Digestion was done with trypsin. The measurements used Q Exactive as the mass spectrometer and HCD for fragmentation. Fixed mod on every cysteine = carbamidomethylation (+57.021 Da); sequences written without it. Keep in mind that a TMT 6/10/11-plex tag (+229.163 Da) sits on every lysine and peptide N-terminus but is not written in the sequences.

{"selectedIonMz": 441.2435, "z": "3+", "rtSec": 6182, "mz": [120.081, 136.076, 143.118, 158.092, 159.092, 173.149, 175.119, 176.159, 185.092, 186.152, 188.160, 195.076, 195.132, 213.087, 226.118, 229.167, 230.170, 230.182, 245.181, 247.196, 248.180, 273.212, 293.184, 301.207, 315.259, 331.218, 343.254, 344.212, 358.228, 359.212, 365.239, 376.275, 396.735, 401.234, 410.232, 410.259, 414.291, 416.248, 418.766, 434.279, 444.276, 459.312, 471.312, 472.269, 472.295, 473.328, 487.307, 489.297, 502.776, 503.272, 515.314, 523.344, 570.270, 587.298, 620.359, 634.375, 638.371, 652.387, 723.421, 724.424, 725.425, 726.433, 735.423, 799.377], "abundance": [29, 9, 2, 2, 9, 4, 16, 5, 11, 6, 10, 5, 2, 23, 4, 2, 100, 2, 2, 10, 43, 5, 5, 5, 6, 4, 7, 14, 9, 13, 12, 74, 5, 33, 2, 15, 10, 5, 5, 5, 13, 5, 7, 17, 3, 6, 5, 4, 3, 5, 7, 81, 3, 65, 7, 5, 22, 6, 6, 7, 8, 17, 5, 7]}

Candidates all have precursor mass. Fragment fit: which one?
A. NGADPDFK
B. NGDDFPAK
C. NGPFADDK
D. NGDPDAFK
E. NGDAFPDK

Option A: NGADPDFK. Matched b and y ions stand at 9 for A, 3 for B, 3 for C, 5 for D and 5 for E.

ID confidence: 0.99
Peaks accounted for:
| m/z | ion |
|---|---|
| 120.08 | imm. F |
| 185.09 | internal DP-28 |
| 213.09 | internal DP |
| 230.17 | intact tag |
| 344.21 | b1 |
| 359.21 | y4-18^2 |
| 376.28 | y1 |
| 401.23 | b2 |
| 444.28 | a3 |
| 472.27 | b3 |
| 523.34 | y2 |
| 570.27 | b4-17 |
| 587.30 | b4 |
| 620.36 | y3-18 |
| 638.37 | y3 |
| 735.42 | y4 |
| 799.38 | b6 |